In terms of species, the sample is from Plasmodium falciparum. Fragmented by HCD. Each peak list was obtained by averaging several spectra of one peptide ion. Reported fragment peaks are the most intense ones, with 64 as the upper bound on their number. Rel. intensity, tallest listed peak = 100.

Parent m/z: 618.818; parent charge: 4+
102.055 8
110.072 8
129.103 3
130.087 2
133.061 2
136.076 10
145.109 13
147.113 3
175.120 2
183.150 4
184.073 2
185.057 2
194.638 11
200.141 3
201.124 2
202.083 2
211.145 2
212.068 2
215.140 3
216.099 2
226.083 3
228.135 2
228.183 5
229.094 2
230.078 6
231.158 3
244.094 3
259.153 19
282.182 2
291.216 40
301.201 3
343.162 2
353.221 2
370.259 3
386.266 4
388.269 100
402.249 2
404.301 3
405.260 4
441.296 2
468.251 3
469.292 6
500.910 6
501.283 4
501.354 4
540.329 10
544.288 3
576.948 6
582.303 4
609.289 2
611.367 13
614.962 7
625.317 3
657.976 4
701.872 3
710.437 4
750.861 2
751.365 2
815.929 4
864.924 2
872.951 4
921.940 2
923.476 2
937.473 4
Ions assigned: 291.216 = y1 +K[+144.1021], 388.269 = y2 +P, 194.638 = y2++, 501.354 = y3 +I, 544.288 = y8++, 259.153 = b1 +[+144.1021]-N, 469.292 = b3 +PI, 540.329 = b4 +A, 611.367 = b5 +A, 710.437 = b6 +V, 750.861 = b12++, 500.910 = b12+++, 864.924 = b14++ +LD, 576.948 = b14+++, 921.940 = b15++ +N, 614.962 = b15+++, 657.976 = b16+++ +E, 370.259 = y2-H2O, 701.872 = b12-H3PO4++, 815.929 = b14-H3PO4++, 872.951 = b15-H3PO4++, 937.473 = b16-H3PO4++, 231.158 = a1, 441.296 = a3, 183.150 = int. PI-CO, 201.124 = int. VT, 202.083 = int. DN-CO, 211.145 = int. PI, 216.099 = int. NE-CO, 226.083 = int. NE-H2O, 230.078 = int. DN, 244.094 = int. NE, 282.182 = int. PIA, 343.162 = int. LDN, 353.221 = int. PIAA, 102.055 = imm(E), 110.072 = imm(H), 145.109 = cleaved tag, 751.365 = b12++ isotope
Best hit: [+144.1021]-NPIAAVTHNRS[+79.9663]DLDNEIPK[+144.1021] - 65%; alternatively [+144.1021]-NPIAAVT[+79.9663]HNRSDLDNEIPK[+144.1021] - 30%
The site of the modification is ambiguous.